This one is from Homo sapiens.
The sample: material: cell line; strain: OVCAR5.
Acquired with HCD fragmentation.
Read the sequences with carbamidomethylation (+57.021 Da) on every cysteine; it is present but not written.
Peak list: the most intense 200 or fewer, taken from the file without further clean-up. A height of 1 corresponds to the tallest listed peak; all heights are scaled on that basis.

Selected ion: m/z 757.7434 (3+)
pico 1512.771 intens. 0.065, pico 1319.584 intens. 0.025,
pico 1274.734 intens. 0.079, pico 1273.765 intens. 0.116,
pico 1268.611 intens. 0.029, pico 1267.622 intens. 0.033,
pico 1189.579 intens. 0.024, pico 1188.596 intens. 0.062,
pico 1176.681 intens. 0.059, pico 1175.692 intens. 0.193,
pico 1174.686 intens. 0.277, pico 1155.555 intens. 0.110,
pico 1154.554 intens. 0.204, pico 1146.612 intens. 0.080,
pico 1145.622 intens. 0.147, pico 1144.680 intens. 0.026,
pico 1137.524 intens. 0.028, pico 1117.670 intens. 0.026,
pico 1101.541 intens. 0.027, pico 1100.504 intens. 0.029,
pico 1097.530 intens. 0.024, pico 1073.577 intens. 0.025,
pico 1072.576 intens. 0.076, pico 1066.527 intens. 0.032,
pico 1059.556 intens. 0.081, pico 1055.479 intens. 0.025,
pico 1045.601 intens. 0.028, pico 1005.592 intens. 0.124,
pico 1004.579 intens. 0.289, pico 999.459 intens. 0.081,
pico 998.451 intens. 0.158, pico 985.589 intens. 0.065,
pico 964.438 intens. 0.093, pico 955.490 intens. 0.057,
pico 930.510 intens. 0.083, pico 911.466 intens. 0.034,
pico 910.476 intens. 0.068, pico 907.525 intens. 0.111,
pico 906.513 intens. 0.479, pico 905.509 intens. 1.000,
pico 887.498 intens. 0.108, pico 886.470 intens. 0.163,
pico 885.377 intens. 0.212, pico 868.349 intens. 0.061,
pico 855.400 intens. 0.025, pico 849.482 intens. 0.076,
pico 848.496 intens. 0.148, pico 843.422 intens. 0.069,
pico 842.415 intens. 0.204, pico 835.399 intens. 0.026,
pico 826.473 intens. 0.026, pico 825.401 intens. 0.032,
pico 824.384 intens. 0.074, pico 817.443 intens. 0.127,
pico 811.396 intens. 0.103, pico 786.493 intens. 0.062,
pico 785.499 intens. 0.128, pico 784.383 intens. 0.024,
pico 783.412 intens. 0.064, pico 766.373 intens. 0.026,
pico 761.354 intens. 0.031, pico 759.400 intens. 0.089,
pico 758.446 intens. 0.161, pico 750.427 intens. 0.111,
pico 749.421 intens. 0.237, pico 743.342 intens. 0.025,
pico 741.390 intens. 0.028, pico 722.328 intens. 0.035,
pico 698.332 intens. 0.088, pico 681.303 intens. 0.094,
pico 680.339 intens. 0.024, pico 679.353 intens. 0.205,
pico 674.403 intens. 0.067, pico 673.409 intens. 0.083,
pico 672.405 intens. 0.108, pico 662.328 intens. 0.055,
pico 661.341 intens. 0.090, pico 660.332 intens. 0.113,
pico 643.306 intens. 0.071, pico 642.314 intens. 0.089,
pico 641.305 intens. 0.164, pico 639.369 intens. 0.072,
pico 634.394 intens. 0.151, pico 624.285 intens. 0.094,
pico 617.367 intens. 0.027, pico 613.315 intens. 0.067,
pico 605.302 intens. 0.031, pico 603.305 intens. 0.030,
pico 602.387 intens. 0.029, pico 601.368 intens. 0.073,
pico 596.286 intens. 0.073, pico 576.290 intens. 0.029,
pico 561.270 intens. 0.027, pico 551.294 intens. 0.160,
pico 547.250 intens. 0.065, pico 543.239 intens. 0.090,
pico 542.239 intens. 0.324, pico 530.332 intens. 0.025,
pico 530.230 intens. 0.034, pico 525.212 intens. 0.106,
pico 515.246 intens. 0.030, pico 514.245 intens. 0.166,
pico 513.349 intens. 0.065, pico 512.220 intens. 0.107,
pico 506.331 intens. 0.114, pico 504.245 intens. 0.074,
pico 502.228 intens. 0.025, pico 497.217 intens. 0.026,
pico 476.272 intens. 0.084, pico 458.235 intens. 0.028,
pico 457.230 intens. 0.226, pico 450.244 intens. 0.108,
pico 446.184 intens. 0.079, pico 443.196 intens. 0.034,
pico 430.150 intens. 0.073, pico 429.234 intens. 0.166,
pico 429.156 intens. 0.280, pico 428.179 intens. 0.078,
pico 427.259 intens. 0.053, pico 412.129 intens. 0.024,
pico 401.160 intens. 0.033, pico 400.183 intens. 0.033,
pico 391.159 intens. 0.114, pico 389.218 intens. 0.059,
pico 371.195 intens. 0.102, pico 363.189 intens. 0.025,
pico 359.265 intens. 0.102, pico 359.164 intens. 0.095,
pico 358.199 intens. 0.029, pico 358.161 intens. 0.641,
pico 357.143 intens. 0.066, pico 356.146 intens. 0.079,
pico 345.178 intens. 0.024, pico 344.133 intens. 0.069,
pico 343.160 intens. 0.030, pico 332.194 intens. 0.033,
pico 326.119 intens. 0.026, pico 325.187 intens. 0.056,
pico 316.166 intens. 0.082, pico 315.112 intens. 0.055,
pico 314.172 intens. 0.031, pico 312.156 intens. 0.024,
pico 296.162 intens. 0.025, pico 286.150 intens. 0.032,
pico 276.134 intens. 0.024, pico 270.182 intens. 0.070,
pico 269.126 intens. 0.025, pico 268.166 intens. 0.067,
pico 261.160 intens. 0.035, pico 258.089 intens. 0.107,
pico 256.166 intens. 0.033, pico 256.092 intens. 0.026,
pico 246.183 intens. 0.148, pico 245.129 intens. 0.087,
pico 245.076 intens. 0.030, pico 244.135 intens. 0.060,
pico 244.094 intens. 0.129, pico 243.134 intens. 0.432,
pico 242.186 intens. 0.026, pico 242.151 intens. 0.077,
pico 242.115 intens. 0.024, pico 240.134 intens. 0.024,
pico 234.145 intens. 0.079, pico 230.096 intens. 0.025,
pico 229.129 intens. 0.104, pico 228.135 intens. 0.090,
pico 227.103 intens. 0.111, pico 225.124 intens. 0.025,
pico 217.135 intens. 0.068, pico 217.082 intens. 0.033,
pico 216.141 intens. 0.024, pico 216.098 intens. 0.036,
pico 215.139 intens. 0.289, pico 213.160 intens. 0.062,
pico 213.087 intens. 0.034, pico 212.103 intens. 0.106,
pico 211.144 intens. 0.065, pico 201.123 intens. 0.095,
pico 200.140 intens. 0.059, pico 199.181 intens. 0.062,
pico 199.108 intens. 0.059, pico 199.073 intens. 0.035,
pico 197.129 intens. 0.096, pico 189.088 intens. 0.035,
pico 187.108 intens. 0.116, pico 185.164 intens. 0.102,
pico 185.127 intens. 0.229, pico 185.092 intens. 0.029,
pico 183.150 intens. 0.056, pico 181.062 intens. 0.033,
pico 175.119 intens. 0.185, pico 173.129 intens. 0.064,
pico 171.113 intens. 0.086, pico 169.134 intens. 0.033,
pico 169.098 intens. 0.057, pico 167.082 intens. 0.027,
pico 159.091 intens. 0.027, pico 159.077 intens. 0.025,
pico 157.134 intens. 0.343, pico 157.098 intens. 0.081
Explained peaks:
* 246.183 = y2 +VK
* 359.265 = y3 +L
* 506.331 = y4 +F
* 634.394 = y5 +Q
* 749.421 = y6 +D
* 848.496 = y7 +V
* 905.509 = y8 +G
* 1004.579 = y9 +V
* 1117.670 = y10 +L
* 1174.686 = y11 +G
* 1273.765 = y12 +V
* 243.134 = b2 +IE
* 358.161 = b3 +D
* 457.230 = b4 +V
* 885.377 = b8
* 1097.530 = b10 +IV
* 1154.554 = b11 +G
* 617.367 = y5-NH3
* 887.498 = y8-H2O
* 225.124 = b2-H2O
* 868.349 = b8-NH3
* 1137.524 = b11-NH3
* 215.139 = a2
* 429.234 = a4
* 256.166 = internal VGV
* 270.182 = internal IVG
* 312.156 = internal DVP
* 315.112 = internal PCG
* 343.160 = internal VDQ
* 371.195 = internal VGVD
* 389.218 = internal QFL
* 391.159 = internal DQF
* 400.183 = internal GVDQ
* 429.156 = internal PCGN
* 504.245 = internal DQFL
* 542.239 = internal PCGNI
* 641.305 = internal PCGNIV
* 216.141 = a2 iso1
* 244.135 = b2 iso1
* 359.164 = b3 iso1
* 458.235 = b4 iso1
* 543.239 = internal PCGNI iso1
* 642.314 = internal PCGNIV iso1
* 750.427 = y6 iso1
* 906.513 = y8 iso1
* 1155.555 = b11 iso1
* 1175.692 = y11 iso1
Proposed peptides:
  IEDVPCGNIVGLVGVDQFLVK [very high, 99%]
Modified residues: only the fixed ones
Calculated mass: 2270.1981 Da
Precursor error: +4.5 ppm
Protein match: Elongation factor 2 (EEF2, P13639)
Taxon: Homo sapiens
Neutral mass: 2270.208 Da